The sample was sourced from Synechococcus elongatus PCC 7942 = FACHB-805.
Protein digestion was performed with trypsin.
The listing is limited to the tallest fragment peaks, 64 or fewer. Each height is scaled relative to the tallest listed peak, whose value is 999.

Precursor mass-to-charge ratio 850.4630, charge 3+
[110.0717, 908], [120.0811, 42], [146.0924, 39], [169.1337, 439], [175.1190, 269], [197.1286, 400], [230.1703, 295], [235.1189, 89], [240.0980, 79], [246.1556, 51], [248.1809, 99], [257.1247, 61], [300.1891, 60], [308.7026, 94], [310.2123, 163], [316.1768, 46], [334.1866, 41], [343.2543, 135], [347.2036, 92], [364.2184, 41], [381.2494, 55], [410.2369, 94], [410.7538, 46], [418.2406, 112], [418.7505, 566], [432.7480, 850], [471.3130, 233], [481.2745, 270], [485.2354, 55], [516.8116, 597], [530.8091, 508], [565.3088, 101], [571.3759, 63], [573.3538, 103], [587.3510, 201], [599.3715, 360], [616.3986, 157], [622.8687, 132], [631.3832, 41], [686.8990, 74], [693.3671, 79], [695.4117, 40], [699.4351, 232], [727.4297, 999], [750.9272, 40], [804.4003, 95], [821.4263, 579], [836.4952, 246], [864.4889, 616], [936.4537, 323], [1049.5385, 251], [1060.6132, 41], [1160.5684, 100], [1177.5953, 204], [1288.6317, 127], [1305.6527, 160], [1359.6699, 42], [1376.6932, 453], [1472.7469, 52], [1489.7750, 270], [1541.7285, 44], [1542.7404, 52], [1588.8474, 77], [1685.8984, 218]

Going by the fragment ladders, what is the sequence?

The precursor at m/z 850.4630 with charge 3+ has a neutral mass of 2548.367 Da.

y series (read from the C-terminus; start 19.018, water plus a proton):
y1 175.1190: +156.1012 = R
y2 246.1556: +71.0366 = A
y3 347.2036: +101.0480 = T
y4 418.2406: +71.0370 = A
y5 565.3088: +147.0682 = F
y6 693.3671: +128.0583 = Q
y7 821.4263: +128.0592 = Q
y8 936.4537: +115.0274 = D
y9 1049.5385: +113.0848 = L/I
y10 1177.5953: +128.0568 = Q
y11 1305.6527: +128.0574 = Q
y12 1376.6932: +71.0405 = A
y13 1489.7750: +113.0818 = L/I
y14 1588.8474: +99.0724 = V
y15 1685.8984: +97.0510 = P
Step from the last y ion to MH+: 863.48 = an unassigned stretch

b ions: N-terminus first, starting mass one proton (1.007):
b1 343.2543: +342.2470 = L/I with the terminal +229.16
b2 471.3130: +128.0587 = Q
b3 599.3715: +128.0585 = Q
b4 727.4297: +128.0582 = Q
b5 864.4889: +137.0592 = H
b7 1060.6132: +196.1243 = a gap (could be P + V, in either order)

matched_peptide = [TMT6plex]-LQQQHPVIAQQLDQQFATAR; calculated_mass = 2548.371 Da. The masses do not tell L from I, so that choice is not read from the ladders.

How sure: firm
Peak assignments: 175.1190 y1 | 246.1556 y2 | 347.2036 y3 | 418.2406 y4 | 565.3088 y5 | 693.3671 y6 | 821.4263 y7 | 936.4537 y8 | 1049.5385 y9 | 1177.5953 y10 | 1305.6527 y11 | 1376.6932 y12 | 1489.7750 y13 | 1588.8474 y14 | 1685.8984 y15 | 343.2543 b1 | 471.3130 b2 | 599.3715 b3 | 727.4297 b4 | 864.4889 b5 | 432.7480 b5(2+) | 481.2745 b6(2+) | 1060.6132 b7 | 530.8091 b7(2+) | 587.3510 b8(2+) | 622.8687 b9(2+) | 686.8990 b10(2+) | 750.9272 b11(2+) | 804.4003 y7-NH3 | 1160.5684 y10-NH3 | 1288.6317 y11-NH3 | 1359.6699 y12-NH3 | 1472.7469 y13-NH3 | 571.3759 a3 | 699.4351 a4 | 836.4952 a5 | 169.1337 internal PV-CO | 197.1286 internal PV | 235.1189 internal HP | 257.1247 internal QQ | 310.2123 internal PVI | 334.1866 internal HPV | 381.2494 internal PVIA | 485.2354 internal QQLD | 110.0717 Imm-H | 120.0811 Imm-F | 230.1703 whole tag